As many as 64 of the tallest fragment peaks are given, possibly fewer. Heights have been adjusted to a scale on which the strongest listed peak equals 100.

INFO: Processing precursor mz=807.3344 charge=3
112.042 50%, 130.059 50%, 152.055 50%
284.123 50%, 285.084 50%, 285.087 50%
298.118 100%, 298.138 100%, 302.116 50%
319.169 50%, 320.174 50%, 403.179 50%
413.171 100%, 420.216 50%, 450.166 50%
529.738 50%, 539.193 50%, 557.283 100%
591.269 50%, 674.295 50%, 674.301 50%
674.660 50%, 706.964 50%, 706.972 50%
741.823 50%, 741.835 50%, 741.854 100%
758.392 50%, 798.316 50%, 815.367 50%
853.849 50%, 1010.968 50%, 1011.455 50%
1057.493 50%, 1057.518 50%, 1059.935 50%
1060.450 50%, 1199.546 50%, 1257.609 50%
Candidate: WDPAEDGS(+79.97)PGEAAGGQEEHTGSR
P(correct): 90%
Modified residues: phosphorylation on S8
Theoretical neutral mass: 2418.9350 Da
Precursor mass error: +19.1 ppm
Bond coverage: 8 of 22
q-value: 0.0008
Protein: non-specific serine/threonine protein kinase (CHLRE_06g248850v5, A0A2K3DLV0)
Protein's organism: Chlamydomonas reinhardtii
Stretches of unproven order: W1-D2, P3-D6, G7-S8, P9-E11, A12-Q16, G21-R23
Interpreted peaks: {"302.116": "b2", "319.169": "y3", "413.171": "internal DPAE", "420.216": "y4", "557.283": "y5", "591.269": "y12-H2O^2", "741.835": "y15^2", "815.367": "y7", "853.849": "y17^2", "1059.935": "y21^2", "1199.546": "y12"}

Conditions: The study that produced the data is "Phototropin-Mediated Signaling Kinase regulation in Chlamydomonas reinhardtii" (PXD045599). The biological material was derived from Chlamydomonas reinhardtii. Phosphoproteomics of Chlamydomonas reinhardtii wild type and phototropin mutant cells to find kinases in the phototropin signaling pathway. Cells were dark acclimated and then exposed to blue light. The peptides result from digestion with trypsin. The peptides were measured on TripleTOF 5600.